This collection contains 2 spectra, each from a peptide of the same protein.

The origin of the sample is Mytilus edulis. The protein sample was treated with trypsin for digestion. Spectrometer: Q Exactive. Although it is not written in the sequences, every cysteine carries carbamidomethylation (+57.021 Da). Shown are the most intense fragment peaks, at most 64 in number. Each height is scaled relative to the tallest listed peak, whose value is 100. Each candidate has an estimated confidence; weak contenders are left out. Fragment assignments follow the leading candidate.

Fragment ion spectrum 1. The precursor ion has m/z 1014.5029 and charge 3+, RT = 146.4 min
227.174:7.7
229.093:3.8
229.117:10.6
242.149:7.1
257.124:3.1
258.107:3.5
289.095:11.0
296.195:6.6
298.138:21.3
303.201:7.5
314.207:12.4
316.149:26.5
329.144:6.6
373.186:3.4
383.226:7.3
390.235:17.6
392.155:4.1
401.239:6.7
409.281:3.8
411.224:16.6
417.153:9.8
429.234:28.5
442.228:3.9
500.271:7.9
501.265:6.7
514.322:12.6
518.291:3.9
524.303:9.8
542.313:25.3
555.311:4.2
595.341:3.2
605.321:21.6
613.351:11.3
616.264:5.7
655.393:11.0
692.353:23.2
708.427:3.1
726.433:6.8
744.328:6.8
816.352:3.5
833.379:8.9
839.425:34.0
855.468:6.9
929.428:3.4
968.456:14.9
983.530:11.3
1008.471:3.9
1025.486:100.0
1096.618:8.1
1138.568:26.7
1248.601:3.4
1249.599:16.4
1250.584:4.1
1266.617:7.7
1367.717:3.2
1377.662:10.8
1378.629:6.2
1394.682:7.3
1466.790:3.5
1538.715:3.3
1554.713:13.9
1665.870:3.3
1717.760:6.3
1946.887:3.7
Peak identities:
227.174	internal-LL
229.093	internal-NN
229.117	b2+
242.149	internal-QI
257.124	internal-QQ
258.107	internal-EQ
289.095	internal-CQ
296.195	internal-SLL-H2O
298.138	b3-H2O+
303.201	y3+
314.207	internal-SLL
316.149	b3+
329.144	internal-AEQ
390.235	y4+
392.155	internal-NNY
401.239	a4+
411.224	b4-H2O+
417.153	internal-CQQ
429.234	b4+
442.228	internal-LAEQ
500.271	y5-H2O+
501.265	y5-NH3+
514.322	a5+
518.291	y5+
524.303	b5-H2O+
542.313	b5+
605.321	y6+
655.393	b6+
692.353	y7+
708.427	b7-H2O+
726.433	b7+
839.425	y8+
855.468	b8+
968.456	y9+
983.530	b9+
1008.471	y10-NH3+
1025.486	y10+
1096.618	b10+
1138.568	y11+
1248.601	y12-H2O+
1249.599	y12-NH3+
1250.584	y22++
1266.617	y12+
1377.662	y13-NH3+
1394.682	y13+
1554.713	y14+
1717.760	y15+
Candidates, best first:
  LDSLLLAEQINNYCQQIGEFSSQSVGK - 99%

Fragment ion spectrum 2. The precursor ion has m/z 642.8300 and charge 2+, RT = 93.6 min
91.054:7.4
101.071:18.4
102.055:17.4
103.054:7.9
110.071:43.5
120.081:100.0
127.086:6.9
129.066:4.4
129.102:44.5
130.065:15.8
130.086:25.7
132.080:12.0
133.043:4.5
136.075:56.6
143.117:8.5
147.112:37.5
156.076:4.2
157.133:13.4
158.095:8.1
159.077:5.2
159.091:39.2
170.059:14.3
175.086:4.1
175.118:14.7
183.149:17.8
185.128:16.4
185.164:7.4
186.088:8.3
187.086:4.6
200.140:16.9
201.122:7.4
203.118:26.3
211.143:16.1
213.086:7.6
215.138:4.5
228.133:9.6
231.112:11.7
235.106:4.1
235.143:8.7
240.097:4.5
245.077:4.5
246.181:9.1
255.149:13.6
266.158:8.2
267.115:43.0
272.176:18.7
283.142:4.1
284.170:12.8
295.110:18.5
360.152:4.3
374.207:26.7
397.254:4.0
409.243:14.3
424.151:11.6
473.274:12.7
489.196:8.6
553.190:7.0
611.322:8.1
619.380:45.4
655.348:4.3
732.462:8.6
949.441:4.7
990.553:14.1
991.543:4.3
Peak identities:
102.055	immonium E
120.081	immonium F
129.102	y1-H2O+
130.086	y1-NH3+
136.075	immonium Y
147.112	y1+
231.112	b2-CH4SO+
246.181	y2+
267.115	a2+
295.110	b2+
360.152	b3-CH4SO+
374.207	internal-PIY
409.243	y3+
424.151	b3+
473.274	internal-PIYV
489.196	b4-CH4SO+
553.190	b4+
619.380	y5+
732.462	y6+
990.553	y8+
Candidates, best first:
  M(ox)FEEIPIYVK - 99%

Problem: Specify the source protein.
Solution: Eukaryotic translation initiation factor 3 subunit H (MEDL_46888, A0A8S3TZM4).

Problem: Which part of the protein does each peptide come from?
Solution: MFEEIPIYVK (172-181), LDSLLLAEQINNYCQQIGEFSSQSVGK (289-315).

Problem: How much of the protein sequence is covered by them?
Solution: 37 out of 329 residues (11%).